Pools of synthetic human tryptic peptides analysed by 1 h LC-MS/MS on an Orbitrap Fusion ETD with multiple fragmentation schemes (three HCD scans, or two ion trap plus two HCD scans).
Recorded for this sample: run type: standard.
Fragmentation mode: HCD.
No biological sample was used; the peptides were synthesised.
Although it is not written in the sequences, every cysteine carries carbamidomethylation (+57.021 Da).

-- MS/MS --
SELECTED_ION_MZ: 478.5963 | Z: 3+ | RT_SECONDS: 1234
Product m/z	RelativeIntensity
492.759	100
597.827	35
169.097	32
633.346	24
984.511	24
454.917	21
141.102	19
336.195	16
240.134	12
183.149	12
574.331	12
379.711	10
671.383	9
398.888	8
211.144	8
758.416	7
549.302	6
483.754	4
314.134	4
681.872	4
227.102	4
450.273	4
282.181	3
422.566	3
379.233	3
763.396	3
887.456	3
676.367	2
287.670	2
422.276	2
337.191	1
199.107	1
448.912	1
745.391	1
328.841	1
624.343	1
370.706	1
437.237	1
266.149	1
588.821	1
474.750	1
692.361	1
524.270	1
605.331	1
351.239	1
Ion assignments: 492.759: y9^2+ | 597.827: y11^2+ | 169.097: b2 | 633.346: y12^2+ | 984.511: y9 | 454.917: y13^3+ | 141.102: a2 | 336.195: y6^2+ | 240.134: b3 | 183.149: internal PI-CO | 574.331: y5 | 379.711: y7^2+ | 671.383: y6 | 398.888: y11^3+ | 211.144: internal PI | 758.416: y7 | 549.302: y10^2+ | 483.754: y9-H2O^2+ | 314.134: internal PES | 681.872: y13^2+ | 227.102: internal PE | 450.273: b5 | 282.181: internal API | 422.566: y12^3+ | 379.233: internal PAPI | 763.396: b8 | 887.456: y8 | 676.367: b7 | 287.670: y5^2+ | 422.276: a5 | 337.191: b4 | 199.107: internal PE-CO | 745.391: b8-H2O | 624.343: y12-H2O^2+ | 370.706: y7-H2O^2+ | 437.237: internal PIPE | 266.149: internal PAP | 588.821: y11-H2O^2+ | 524.270: internal PIPES | 605.331: internal PAPIPE
Candidate: APAPIPESPPSKSR
Chance of being right: 99%
Modified residues: none
Chemical formula: C63H104N18O20
Theoretical neutral mass: 1432.7674 Da
Precursor error: -0.2 ppm
Share of listed intensity explained: 99%
Bond coverage: 9 of 13
Precursor neutral mass: 1432.767 Da
Order not shown by the fragments: P10-R14